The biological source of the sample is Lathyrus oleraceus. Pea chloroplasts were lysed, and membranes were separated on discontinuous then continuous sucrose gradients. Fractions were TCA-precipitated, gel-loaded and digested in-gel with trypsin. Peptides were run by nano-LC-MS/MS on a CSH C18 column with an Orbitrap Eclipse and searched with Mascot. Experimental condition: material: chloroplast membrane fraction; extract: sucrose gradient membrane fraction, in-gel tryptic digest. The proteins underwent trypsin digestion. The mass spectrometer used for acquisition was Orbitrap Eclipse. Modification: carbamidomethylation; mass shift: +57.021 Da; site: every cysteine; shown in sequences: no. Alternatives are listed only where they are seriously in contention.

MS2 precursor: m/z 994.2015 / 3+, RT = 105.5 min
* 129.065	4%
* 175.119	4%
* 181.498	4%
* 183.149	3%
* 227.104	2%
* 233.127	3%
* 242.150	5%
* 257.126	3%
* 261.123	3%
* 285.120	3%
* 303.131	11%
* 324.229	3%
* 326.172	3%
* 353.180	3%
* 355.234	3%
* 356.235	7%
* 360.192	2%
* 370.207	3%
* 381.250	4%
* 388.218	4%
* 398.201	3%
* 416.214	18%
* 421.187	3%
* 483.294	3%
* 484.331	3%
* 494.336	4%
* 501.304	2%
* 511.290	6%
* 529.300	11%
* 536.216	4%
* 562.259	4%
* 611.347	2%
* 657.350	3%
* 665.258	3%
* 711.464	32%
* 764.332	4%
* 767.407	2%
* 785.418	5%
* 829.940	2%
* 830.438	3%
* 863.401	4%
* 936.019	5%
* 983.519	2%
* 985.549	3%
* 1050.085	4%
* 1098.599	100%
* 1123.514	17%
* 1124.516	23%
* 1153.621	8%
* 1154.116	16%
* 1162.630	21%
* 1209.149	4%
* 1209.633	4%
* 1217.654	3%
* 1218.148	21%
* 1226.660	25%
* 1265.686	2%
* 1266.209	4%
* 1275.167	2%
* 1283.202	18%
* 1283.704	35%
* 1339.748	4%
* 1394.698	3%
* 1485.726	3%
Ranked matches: {"SSQLLQQPEVIVTTVEEVSSN(+0.98)ARPLVR": 0.90}
Modified residues: deamidation on N21; Formula: C128H218N36O45; Monoisotopic mass: 2979.5877 Da; Mass error: -1.7 ppm; Matched intensity: 77%; Backbone bonds with an ion: 12 of 26; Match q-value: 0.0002; Source protein: K(+) efflux antiporter 2 (KIW84_045189, A0A9D4XHX9); Location: 521-547; Order not fixed by the main ion series: S1-Q3, I11-V12, T13-N21, A22-R23, P24-V26
Assigned peaks:
175.119  y1
227.104  internal PE
242.150  internal QL
257.126  internal QQ
285.120  b3-H2O
303.131  b3
326.172  internal PEV
355.234  internal QLL
356.235  y6(2+)
370.207  internal LQQ
388.218  a4
398.201  b4-H2O
416.214  b4
483.294  internal QLLQ
484.331  y4
501.304  a5
511.290  b5-H2O
529.300  b5
711.464  y6
767.407  b7-H2O
785.418  b7
829.940  y15(2+)
830.438  y15(2+) isotope
936.019  y17(2+)
983.519  y9-NH3
985.549  y18(2+)
1050.085  y19(2+)
1098.599  y20(2+)
1153.621  y21-H2O(2+)
1154.116  y21-NH3(2+)
1162.630  y21(2+)
1217.654  y22-H2O(2+)
1218.148  y22-NH3(2+)
1226.660  y22(2+)
1283.202  y23(2+)
1283.704  y23(2+) isotope
1339.748  y24(2+)